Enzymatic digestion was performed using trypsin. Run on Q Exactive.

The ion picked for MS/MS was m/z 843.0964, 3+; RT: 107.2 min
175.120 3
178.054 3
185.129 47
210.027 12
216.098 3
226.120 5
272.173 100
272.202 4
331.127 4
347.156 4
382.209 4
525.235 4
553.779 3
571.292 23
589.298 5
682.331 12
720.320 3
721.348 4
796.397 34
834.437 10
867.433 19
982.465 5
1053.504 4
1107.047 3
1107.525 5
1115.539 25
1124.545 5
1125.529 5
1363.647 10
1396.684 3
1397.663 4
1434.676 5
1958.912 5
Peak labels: 175.120: y_1 | 185.129: b_2 | 226.120: int. PQ | 272.173: y_2 | 382.209: int. PANV | 525.235: int. PQPSD | 571.292: y_5 | 589.298: y_12-H2O^2+ | 682.331: y_6-NH3 | 796.397: y_7 | 867.433: y_8 | 982.465: y_9 | 1053.504: y_10 | 1107.047: y_22-NH3^2+ | 1107.525: y_11-NH3 | 1115.539: y_22^2+ | 1124.545: y_11
Proposed peptide: IALPANVMAHINSAAADAPQPSDPR
Certainty: 90%
Modifications: none | Formula: C108H175N33O35S | Monoisotopic mass: 2526.2649 Da | Precursor mass error: +1.0 ppm | Bond coverage: 10 of 24 | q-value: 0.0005 | Residues the ladder does not order: I1-A2, P4-A14, P19-Q20, P21-D23